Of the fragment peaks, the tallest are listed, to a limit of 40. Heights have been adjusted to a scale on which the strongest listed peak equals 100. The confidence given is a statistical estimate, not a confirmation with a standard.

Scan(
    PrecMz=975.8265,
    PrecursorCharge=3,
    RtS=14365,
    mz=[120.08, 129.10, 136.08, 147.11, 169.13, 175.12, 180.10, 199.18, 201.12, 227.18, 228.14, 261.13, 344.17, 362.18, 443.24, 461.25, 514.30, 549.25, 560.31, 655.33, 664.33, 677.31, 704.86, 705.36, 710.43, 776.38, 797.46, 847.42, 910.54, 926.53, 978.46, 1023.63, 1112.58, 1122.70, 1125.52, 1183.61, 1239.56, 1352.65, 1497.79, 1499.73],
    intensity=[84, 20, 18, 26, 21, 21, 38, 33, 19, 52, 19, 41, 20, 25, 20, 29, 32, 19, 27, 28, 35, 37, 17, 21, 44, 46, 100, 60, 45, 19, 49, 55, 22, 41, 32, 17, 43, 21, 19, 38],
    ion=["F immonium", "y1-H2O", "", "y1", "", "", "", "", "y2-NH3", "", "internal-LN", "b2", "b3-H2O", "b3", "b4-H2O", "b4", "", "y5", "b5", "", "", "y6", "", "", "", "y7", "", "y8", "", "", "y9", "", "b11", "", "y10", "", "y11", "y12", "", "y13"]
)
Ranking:
1. LM(ox)TVVSGPDPVNTVFLNFMAVQDDTAK (secure, 99%)
Chemical formula: C129H205N31O42S2
Intensity explained: 52%
Neutral mass: 2924.458 Da
Stretches of unproven order: L1-M2, S6-V11, N12-V14, D23-A26
Further peaks fit a co-eluting peptide: LLGSLDEVVLLSPVPELR, 2+, precursor 975.08. Ions: y1 175.12, b2 227.18, y4 514.30, y6 710.43, y7 797.46, y8 910.54, y9 1023.63, y10 1122.70

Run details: Sampled organism(s): Homo sapiens. Experimental condition: material: cell line; clinical group: cervical cancer; strain: ME180C13. Protein cleavage by trypsin. Peptide fragmentation: HCD.